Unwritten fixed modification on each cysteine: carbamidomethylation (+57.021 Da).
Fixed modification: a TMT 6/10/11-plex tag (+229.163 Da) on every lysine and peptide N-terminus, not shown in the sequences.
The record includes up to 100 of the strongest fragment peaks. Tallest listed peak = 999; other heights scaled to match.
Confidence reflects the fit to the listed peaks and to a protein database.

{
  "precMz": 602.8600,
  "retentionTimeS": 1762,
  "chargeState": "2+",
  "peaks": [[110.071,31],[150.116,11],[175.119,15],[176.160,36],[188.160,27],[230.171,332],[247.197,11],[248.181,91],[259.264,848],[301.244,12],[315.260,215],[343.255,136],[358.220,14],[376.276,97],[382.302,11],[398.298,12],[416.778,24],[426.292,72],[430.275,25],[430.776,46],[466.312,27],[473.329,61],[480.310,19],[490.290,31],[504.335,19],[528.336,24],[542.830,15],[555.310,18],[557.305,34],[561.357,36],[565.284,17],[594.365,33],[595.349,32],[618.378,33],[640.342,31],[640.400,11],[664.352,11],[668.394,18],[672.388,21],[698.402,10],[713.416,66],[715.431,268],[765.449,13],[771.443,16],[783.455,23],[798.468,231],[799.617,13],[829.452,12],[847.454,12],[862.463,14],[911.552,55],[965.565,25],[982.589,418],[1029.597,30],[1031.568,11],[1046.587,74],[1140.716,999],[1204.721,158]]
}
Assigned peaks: y1 +K (376.276), y2 +Q (504.335), y3 +G (561.357), y4 +G (618.378), y5 +P (715.431), y5²⁺ (358.220), y6 +M(+15.99) (862.463), b1 +I (343.255), b2 +M(+15.99) (490.290), b6 (829.452), y5-NH3 (698.402), y6-CH4SO (798.468), b2-CH4SO (426.292), b6-CH4SO (765.449), a1 (315.260), precursor (1204.721), whole tag (230.171)
Rank 1: IM(+15.99)PGGQK
Est. probability: 0.99
Molecular formula: C47[13C]8H95N11[15N]2O14S; Precursor error: +0.3 ppm; Backbone bonds with an ion: 6 of 6; Precursor neutral mass: 1203.705 Da

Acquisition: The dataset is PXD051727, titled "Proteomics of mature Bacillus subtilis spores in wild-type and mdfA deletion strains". This sample is of Bacillus subtilis PY79 origin. The peptides come from proteins digested with trypsin. The experiment used Orbitrap Fusion as its mass spectrometer.